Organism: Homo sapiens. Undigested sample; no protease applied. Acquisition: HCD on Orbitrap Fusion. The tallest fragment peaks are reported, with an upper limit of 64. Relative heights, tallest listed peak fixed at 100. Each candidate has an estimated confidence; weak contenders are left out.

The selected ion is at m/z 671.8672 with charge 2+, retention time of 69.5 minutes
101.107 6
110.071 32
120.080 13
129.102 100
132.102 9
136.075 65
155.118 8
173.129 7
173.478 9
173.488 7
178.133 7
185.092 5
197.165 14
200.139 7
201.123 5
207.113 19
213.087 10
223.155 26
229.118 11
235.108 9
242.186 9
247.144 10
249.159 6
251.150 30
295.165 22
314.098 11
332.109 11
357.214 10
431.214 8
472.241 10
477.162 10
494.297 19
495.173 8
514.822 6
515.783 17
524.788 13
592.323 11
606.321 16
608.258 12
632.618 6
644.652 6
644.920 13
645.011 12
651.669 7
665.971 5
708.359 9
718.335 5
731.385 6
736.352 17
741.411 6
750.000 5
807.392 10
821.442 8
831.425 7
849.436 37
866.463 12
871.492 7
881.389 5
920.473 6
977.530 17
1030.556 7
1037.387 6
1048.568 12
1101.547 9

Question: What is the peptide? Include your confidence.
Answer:
- KLDDTYIKAYL (0.99)

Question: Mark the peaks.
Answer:
  136.075 imm Y
  849.436 b7
  295.165 y2
  494.297 y4
  977.530 b8
  515.783 b9-H2O^2
  736.352 b6
  606.321 b10^2
  524.788 b9^2
  1048.568 b9
  314.098 int DDT-H2O
  332.109 int DDT
  357.214 b3
  472.241 b4
  242.186 b2
  1101.547 y9
  708.359 a6
  132.102 y1
  821.442 a7
  495.173 int DDTY
  831.425 b7-H2O
  871.492 y7
  1030.556 b9-H2O
  101.107 a1
  718.335 b6-H2O

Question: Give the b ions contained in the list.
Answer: b2, b3, b4, b6, b7, b8, b9 and b10.